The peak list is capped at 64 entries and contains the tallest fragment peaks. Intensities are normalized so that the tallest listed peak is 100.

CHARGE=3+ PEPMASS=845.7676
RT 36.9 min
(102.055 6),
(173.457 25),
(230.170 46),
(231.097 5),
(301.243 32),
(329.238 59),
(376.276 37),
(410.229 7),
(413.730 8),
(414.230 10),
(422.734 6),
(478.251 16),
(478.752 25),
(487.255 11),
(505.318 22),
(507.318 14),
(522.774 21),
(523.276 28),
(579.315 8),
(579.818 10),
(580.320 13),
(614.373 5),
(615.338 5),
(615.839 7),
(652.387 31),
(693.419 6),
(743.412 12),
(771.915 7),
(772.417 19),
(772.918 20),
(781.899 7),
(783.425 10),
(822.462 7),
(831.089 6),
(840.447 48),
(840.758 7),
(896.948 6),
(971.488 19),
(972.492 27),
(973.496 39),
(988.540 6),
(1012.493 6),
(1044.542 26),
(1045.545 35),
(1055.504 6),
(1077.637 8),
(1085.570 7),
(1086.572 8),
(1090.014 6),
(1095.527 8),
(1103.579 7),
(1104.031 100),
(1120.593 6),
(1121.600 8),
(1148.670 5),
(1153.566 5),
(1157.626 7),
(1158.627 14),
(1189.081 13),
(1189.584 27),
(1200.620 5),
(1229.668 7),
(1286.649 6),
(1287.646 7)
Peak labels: no assignments
Sequences that fit: not identified

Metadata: Taxon: Homo sapiens. Sample details: material: sperm from semen; clinical group: normal. Digestion: trypsin. The instrument was Orbitrap Fusion, and the fragmentation method was HCD.